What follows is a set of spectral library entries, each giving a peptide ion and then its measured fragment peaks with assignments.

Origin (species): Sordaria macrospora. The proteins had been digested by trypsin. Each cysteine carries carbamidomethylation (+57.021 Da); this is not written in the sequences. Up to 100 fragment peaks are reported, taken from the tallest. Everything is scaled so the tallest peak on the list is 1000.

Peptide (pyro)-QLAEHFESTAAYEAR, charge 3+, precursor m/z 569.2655
- 120.078 <113> = F immonium
- 125.071 <69>
- 126.484 <20>
- 126.508 <22>
- 129.102 <56>
- 130.051 <11>
- 130.087 <12>
- 136.076 <393> = Y immonium
- 141.102 <10>
- 143.081 <73> = internal AA
- 145.098 <39> = internal TA-CO
- 153.066 <96>
- 158.092 <67> = y1-NH3
- 159.091 <12>
- 161.092 <19> = internal ST-CO
- 161.670 <13>
- 171.076 <76> = internal ST-H2O
- 173.092 <42> = internal TA
- 175.118 <178> = y1
- 186.124 <52>
- 187.109 <20>
- 188.102 <23> = y3(2+)
- 189.087 <13> = internal ST
- 196.108 <51>
- 196.787 <10>
- 197.128 <140> = a2
- 199.183 <11>
- 201.087 <46> = internal AE
- 207.112 <115> = b2-H2O
- 214.120 <13>
- 223.107 <125>
- 225.124 <54> = b2
- 229.129 <56> = y2-NH3
- 235.107 <30> = internal AY
- 246.156 <475> = y2
- 251.104 <68>
- 257.137 <11> = internal HF-CO
- 261.824 <13>
- 265.118 <18> = internal YE-CO
- 267.110 <26> = internal EH
- 268.166 <18> = a3
- 269.635 <23> = y4(2+)
- 277.120 <16> = internal FE
- 285.135 <23> = internal HF
- 293.113 <46> = internal YE
- 296.160 <25> = b3
- 316.096 <24>
- 338.146 <21> = internal AEH
- 340.162 <30>
- 357.185 <17> = y3-H2O
- 358.169 <13> = y3-NH3
- 364.146 <15>
- 364.193 <18>
- 371.203 <56>
- 375.198 <386> = y3
- 387.190 <48>
- 396.168 <24> = internal EHF-H2O
- 414.176 <45> = internal EHF
- 419.693 <12> = b7(2+)
- 483.206 <15>
- 517.235 <13>
- 534.266 <102> = a5
- 538.262 <832> = y4
- 543.214 <28> = internal EHFE
- 544.252 <14> = b5-H2O
- 562.259 <317> = b5
- 586.268 <15>
- 592.269 <14> = y5-NH3
- 609.298 <1000> = y5
- 614.250 <49>
- 648.350 <19>
- 650.395 <33>
- 661.382 <28>
- 680.335 <596> = y6
- 695.383 <18>
- 709.326 <288> = b6
- 764.357 <17> = y7-NH3
- 765.387 <20>
- 774.471 <31>
- 781.381 <79> = y7
- 810.372 <57> = a7
- 832.395 <43>
- 838.371 <711> = b7
- 868.411 <64> = y8
- 887.556 <73>
- 907.397 <306> = b8-H2O
- 925.407 <103> = b8
- 964.411 <38>
- 982.441 <29>
- 990.430 <328>
- 1008.443 <330> = b9-H2O
- 1026.443 <30> = b9
- 1053.449 <24>
- 1079.482 <116> = b10-H2O
- 1097.497 <33> = b10
- 1132.486 <21>
- 1168.516 <56> = b11
- 1551.736 <16>
Est. probability: 0.99

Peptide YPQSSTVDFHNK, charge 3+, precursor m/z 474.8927
- 101.069 <134> = Q immonium
- 102.055 <52>
- 104.053 <64>
- 110.071 <387> = H immonium
- 115.087 <119>
- 119.049 <34>
- 120.081 <371> = F immonium
- 126.459 <32>
- 129.102 <277> = y1-H2O
- 130.086 <66> = y1-NH3
- 136.076 <1000> = Y immonium
- 147.044 <84>
- 147.113 <98> = y1
- 155.081 <61>
- 173.091 <153>
- 173.128 <44>
- 175.119 <145>
- 197.450 <27>
- 198.086 <35>
- 198.124 <36>
- 201.068 <50>
- 201.087 <93>
- 214.086 <103>
- 215.139 <63>
- 216.099 <33>
- 219.080 <44>
- 221.128 <403>
- 226.118 <395>
- 233.128 <106> = a2
- 243.135 <34>
- 244.129 <30> = y2-NH3
- 247.073 <54>
- 249.122 <67>
- 252.108 <68>
- 261.123 <80> = b2
- 261.155 <239> = y2
- 285.132 <74>
- 304.159 <34>
- 313.149 <104> = internal PQS
- 352.195 <214>
- 369.136 <43>
- 381.188 <73> = y3-NH3
- 382.152 <36>
- 398.214 <257> = y3
- 400.166 <137>
- 406.738 <30>
- 408.531 <34>
- 420.537 <29> = y11(3+)
- 420.872 <99>
- 435.188 <28>
- 458.196 <27>
- 465.242 <40>
- 466.261 <92>
- 467.190 <68>
- 469.254 <59>
- 471.235 <27>
- 483.221 <158>
- 486.302 <108>
- 490.704 <53>
- 499.715 <43>
- 501.227 <44> = internal PQSST
- 514.205 <63> = internal DFHN
- 515.197 <29>
- 522.701 <58>
- 531.700 <28>
- 545.286 <376> = y4
- 546.283 <54>
- 556.256 <32>
- 564.756 <27>
- 570.256 <60>
- 573.270 <68> = y10-NH3(2+)
- 573.762 <34>
- 580.295 <33>
- 582.274 <26>
- 588.250 <102>
- 628.271 <81>
- 630.806 <65>
- 639.378 <84>
- 643.288 <55> = y5-NH3
- 644.301 <35>
- 646.276 <59> = b6-H2O
- 657.297 <45>
- 660.310 <567> = y5
- 664.285 <32>
- 703.382 <150>
- 715.322 <39>
- 718.381 <86>
- 759.373 <117> = y6
- 786.339 <81>
- 811.468 <26>
- 812.464 <76>
- 815.435 <447>
- 869.370 <43>
- 911.444 <46>
- 929.476 <90>
- 948.464 <34>
- 998.409 <33>
- 1034.484 <51> = y9
- 1035.479 <144>
- 1224.570 <62>
Est. probability: 0.99

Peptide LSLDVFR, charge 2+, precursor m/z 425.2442
- 70.066 <77>
- 72.081 <22> = V immonium
- 86.097 <1000> = L/I immonium
- 101.071 <21>
- 104.053 <38>
- 115.087 <29>
- 120.081 <28> = F immonium
- 125.107 <20>
- 126.055 <15>
- 143.082 <18>
- 155.118 <29>
- 173.128 <212> = a2
- 175.119 <87> = y1
- 183.113 <21> = b2-H2O
- 196.479 <32>
- 201.123 <158> = b2
- 216.098 <11>
- 229.118 <11> = internal LD
- 288.202 <11>
- 296.197 <11> = b3-H2O
- 305.159 <34> = y2-NH3
- 316.149 <11> = internal SLD
- 322.187 <35> = y2
- 328.184 <32>
- 376.210 <18>
- 376.711 <61>
- 416.262 <27>
- 421.255 <156> = y3
- 487.297 <75>
- 536.284 <202> = y4
- 600.382 <63>
- 649.369 <186> = y5
- 655.352 <24>
- 736.400 <181> = y6
Est. probability: 0.99